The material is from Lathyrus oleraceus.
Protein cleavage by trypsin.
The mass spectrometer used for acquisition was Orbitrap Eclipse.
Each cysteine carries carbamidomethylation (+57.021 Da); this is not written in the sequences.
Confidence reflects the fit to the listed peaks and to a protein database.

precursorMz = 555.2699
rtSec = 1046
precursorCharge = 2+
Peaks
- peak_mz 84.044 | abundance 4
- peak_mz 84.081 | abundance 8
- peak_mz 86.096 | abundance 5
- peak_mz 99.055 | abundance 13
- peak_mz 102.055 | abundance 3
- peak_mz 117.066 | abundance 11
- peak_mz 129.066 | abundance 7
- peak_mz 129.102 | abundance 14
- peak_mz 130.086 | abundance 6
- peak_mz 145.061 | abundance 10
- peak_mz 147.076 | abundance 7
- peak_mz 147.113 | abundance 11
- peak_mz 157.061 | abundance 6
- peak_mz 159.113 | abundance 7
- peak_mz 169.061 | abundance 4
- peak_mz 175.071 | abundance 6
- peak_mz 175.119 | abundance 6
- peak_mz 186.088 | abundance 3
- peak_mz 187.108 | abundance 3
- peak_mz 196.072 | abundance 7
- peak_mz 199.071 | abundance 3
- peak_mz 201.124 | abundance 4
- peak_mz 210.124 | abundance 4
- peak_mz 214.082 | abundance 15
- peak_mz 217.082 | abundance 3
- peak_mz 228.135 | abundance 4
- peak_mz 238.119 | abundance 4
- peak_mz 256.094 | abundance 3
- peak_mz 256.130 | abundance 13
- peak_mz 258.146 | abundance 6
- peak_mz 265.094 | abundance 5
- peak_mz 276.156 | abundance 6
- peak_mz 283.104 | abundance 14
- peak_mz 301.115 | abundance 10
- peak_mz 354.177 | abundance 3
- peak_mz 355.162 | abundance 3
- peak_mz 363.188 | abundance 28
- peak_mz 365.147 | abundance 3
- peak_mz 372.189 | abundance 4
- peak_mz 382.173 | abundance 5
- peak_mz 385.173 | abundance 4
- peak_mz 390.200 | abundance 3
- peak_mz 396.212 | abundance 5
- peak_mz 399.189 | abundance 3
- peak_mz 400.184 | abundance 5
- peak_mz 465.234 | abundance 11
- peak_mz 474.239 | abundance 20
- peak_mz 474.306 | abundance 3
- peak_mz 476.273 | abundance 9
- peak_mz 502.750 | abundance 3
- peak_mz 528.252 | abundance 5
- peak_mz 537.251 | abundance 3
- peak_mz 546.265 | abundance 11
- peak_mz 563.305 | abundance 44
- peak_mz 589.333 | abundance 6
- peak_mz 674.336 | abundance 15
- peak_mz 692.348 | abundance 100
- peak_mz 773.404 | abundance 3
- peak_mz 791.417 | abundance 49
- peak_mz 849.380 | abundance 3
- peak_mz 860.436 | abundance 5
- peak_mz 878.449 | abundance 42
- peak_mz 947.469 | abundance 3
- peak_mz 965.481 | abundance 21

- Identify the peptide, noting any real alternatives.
  1. GSSSVESLSEK - 99%

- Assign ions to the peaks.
  692.348 [y6], 791.417 [y7], 563.305 [y5], 878.449 [y8], 363.188 [y3], 965.481 [y9], 474.239 [y9-H2O^2+], 214.082 [b3-H2O], 674.336 [y6-H2O], 129.102 [y1-H2O], 546.265 [prec-H2O^2+], 147.113 [y1], 117.066 [a2], 301.115 [b4-H2O], 145.061 [b2], 476.273 [y4], 84.081 [immonium K-NH3], 159.113 [int(SV-CO)], 147.076 [int(SS-CO)], 276.156 [y2], 130.086 [y1-NH3], 175.071 [int(SS)], 258.146 [y2-H2O], 157.061 [int(SS-H2O)], 86.096 [immonium L/I], 396.212 [y7^2+], 400.184 [b5-H2O], 860.436 [y8-H2O], 84.044 [immonium E-H2O], 201.124 [int(SL)], 187.108 [int(SV)], 199.071 [int(ES-H2O)], 947.469 [y9-H2O], 102.055 [immonium E], 217.082 [int(ES)], 773.404 [y7-H2O]